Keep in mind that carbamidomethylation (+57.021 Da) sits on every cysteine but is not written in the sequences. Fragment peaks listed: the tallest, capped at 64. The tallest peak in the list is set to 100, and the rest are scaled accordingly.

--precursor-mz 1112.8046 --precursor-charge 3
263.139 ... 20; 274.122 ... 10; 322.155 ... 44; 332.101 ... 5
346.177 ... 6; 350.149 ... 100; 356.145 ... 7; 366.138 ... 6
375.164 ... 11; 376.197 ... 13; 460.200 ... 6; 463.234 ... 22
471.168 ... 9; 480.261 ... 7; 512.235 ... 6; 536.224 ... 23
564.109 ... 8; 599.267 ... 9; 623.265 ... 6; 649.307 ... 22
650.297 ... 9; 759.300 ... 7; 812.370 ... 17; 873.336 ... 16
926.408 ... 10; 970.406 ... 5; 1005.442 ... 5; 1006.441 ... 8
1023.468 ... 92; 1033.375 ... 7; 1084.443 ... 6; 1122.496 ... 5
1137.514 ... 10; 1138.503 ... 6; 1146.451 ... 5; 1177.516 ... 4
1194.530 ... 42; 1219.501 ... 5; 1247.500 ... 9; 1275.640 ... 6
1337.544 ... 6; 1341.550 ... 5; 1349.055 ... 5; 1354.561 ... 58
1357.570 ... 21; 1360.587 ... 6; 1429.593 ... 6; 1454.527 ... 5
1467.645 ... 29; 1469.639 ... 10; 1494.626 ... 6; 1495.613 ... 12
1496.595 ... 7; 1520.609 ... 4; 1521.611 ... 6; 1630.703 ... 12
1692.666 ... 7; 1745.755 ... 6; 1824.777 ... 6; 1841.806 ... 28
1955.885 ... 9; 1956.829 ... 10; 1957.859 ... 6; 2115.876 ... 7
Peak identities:
376.197  y3 +SNR
536.224  y4 +C
649.307  y5 +L
812.370  y6 +Y
926.408  y7 +N
1023.468  y8 +P
512.235  y8^2
1137.514  y9 +N
1194.530  y10 +G
1354.561  y11 +C
1467.645  y12 +L
1630.703  y13 +Y
1841.806  y15 +PN
2115.876  y17 +CN
1122.496  y18^2 +K
1357.570  y22^2
350.149  b2 +YW
463.234  b3 +L
623.265  b4 +C
1006.441  y8-17
1337.544  y11-17
1824.777  y15-17
1349.055  y22-17^2
322.155  a2
274.122  internal-LC
332.101  internal-CGN
356.145  internal-PEE
375.164  internal-PNY
460.200  internal-WLC
471.168  internal-PEED
599.267  internal-PEEDK
759.300  internal-PEEDKC
Suggested sequence: YWLCPEEDKCNPNYLCGNPNYLCSNR
Confidence in the match: 0.99
Competing matches: none
Elemental formula: C142H206N40O46S4; Mass error: +0.8 ppm; Matched intensity: 74%; Taxon: Ovis aries; Measured neutral mass: 3335.392 Da

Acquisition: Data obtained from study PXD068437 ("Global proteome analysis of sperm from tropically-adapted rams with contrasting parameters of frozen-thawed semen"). The sample originates from Ovis aries. Sample conditions: strain: hair sheep. Proteins were subjected to digestion with trypsin. The mass spectrometer was Q Exactive Plus.